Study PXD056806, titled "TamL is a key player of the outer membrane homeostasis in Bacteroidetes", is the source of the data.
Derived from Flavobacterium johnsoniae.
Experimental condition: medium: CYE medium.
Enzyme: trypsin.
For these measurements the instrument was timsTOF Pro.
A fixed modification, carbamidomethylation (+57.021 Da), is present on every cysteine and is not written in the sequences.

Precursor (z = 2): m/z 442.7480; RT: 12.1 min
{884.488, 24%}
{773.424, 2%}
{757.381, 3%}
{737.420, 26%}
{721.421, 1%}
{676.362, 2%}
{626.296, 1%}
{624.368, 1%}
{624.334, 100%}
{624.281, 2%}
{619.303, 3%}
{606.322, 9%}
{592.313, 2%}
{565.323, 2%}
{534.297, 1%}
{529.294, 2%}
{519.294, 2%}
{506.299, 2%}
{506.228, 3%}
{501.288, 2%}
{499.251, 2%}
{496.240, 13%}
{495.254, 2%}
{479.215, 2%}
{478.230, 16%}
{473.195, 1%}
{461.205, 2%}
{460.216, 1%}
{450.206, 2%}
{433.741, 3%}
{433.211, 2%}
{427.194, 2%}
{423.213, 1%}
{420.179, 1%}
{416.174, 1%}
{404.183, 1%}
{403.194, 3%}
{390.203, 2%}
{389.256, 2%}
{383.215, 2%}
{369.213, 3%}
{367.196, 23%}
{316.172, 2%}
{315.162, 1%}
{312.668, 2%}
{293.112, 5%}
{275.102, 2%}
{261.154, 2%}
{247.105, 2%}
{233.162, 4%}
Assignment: FIKEYGK (95%)
Modified residues: none
Molecular formula: C43H65N9O11
From protein: Periplasmic chaperone for outer membrane proteins Skp (SAMN05444388_108179, A0A1M5RKK8)
Position in protein: 130-136
Stretches of unproven order: Y5-K7
What each peak is: 233.162 (a2) | 275.102 (int. EY-H2O) | 293.112 (int. EY) | 312.668 (y5 2+) | 367.196 (y3) | 369.213 (y6 2+) | 389.256 (b3) | 433.741 (p-H2O 2+) | 478.230 (y4-H2O) | 479.215 (y4-NH3) | 496.240 (y4) | 606.322 (y5-H2O) | 624.334 (y5) | 737.420 (y6) | 884.488 (p)